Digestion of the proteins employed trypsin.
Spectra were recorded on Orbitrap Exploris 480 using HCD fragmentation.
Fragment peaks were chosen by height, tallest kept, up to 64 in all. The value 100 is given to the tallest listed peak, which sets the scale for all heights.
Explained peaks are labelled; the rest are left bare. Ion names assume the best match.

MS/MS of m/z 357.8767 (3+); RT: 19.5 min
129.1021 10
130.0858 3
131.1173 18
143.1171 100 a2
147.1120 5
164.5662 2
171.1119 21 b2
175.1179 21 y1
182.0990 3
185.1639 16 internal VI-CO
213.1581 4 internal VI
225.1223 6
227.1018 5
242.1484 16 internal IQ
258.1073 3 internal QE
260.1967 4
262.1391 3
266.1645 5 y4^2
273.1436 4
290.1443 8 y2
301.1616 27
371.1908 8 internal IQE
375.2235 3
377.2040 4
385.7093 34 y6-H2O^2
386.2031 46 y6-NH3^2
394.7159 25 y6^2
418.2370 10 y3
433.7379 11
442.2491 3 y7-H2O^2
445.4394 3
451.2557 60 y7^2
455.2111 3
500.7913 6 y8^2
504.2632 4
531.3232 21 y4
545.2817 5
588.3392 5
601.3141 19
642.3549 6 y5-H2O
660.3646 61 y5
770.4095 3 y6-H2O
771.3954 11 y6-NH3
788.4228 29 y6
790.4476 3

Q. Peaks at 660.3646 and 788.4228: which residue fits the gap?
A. The spacing of 128.0582 matches glutamine (Q), whose residue mass is 128.0586.

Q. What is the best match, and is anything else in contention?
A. AVIQELKDR (secure)

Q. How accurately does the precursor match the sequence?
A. Against the calculated m/z of 357.8767, the error is -0.1 ppm.

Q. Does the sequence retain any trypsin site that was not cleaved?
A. No cut occurred after K7, so the count is 1.

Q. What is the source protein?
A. Regulator of spindle assembly protein 2 (rsa-2, G5EFV3), residues 306 to 314.